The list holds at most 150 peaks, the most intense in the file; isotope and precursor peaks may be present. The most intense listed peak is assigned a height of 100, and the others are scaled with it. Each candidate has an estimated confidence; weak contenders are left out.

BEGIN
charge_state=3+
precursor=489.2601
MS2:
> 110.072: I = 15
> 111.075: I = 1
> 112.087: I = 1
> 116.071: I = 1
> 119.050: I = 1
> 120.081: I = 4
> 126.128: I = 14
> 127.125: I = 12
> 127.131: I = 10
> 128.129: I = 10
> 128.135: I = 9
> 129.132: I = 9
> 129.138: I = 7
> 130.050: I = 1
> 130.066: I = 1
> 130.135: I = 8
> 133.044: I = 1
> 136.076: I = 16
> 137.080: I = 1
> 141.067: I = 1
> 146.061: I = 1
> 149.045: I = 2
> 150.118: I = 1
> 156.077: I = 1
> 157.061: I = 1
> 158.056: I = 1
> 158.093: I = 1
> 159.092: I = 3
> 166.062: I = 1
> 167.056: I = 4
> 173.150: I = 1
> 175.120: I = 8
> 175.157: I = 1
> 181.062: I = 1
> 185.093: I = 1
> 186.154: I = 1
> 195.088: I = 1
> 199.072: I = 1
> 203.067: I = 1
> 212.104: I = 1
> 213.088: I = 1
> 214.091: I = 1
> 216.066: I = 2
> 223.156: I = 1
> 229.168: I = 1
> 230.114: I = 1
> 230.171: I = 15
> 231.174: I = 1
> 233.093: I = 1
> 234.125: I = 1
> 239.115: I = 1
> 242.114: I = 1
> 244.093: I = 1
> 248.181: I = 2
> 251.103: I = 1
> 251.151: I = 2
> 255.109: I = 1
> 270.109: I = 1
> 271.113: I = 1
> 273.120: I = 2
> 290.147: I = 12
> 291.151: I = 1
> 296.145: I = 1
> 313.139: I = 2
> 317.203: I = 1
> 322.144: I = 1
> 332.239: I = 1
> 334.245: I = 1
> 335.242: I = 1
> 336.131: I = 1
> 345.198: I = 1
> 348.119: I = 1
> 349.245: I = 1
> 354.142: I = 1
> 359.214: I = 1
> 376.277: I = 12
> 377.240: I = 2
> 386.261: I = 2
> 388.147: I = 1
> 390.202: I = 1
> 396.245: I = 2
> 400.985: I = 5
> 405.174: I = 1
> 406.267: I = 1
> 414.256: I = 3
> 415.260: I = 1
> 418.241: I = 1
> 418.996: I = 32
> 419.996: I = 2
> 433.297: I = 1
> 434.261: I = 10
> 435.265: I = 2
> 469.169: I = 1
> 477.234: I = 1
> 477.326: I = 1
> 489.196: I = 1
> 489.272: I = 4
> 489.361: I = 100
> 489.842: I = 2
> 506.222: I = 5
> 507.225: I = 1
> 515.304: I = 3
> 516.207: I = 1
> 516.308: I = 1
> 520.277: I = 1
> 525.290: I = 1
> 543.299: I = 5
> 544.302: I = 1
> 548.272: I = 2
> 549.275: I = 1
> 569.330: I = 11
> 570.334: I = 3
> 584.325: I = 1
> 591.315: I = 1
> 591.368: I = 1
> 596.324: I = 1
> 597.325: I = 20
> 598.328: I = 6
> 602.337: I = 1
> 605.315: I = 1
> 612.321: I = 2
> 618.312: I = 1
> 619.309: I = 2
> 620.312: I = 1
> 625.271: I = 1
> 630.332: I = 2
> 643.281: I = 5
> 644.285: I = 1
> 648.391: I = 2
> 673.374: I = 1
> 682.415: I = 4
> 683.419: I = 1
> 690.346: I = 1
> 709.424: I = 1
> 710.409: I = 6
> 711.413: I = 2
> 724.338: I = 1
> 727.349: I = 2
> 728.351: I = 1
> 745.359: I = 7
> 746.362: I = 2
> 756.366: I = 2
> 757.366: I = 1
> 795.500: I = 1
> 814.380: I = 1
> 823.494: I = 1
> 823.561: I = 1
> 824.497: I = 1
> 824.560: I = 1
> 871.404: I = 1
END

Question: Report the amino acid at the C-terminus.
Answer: R, that is, arginine.

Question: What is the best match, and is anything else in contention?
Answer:
* [TMT6plex]-FGYILHTDN[Deamidated]R 99%

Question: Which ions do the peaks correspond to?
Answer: 175.120 = y1, 290.147 = y2, 405.174 = y3, 506.222 = y4, 643.281 = y5, 322.144 = y5^2+, 756.366 = y6, 377.240 = b1, 434.261 = b2, 597.325 = b3, 710.409 = b4, 823.494 = b5, 158.093 = y1-NH3, 273.120 = y2-NH3, 388.147 = y3-NH3, 625.271 = y5-H2O, 313.139 = y5-H2O^2+, 349.245 = a1, 406.267 = a2, 569.330 = a3, 682.415 = a4, 795.500 = a5, 223.156 = int(LH-CO), 239.115 = int(HT), 251.151 = int(LH), 336.131 = int(HTD-H2O), 354.142 = int(HTD), 469.169 = int(HTDN[Deamidated]), 110.072 = H immonium, 112.087 = R-NH3 immonium, 120.081 = F immonium, 136.076 = Y immonium, 230.171 = cleaved tag, 126.128 = reporter, 127.125 = reporter, 127.131 = reporter, 128.129 = reporter, 128.135 = reporter, 129.132 = reporter, 129.138 = reporter, 130.135 = reporter, 111.075 = H immonium M+1, 137.080 = Y immonium M+1, 231.174 = cleaved tag M+1, 291.151 = y2 M+1, 435.265 = b2 M+1, 507.225 = y4 M+1, 570.334 = a3 M+1, 598.328 = b3 M+1, 644.285 = y5 M+1, 683.419 = a4 M+1, 711.413 = b4 M+1, 757.366 = y6 M+1, 824.497 = b5 M+1

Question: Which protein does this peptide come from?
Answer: Mannan-binding lectin serine protease 1 (Masp1, P98064), residues 175 to 184.

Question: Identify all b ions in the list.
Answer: b1, b2, b3, b4 and b5.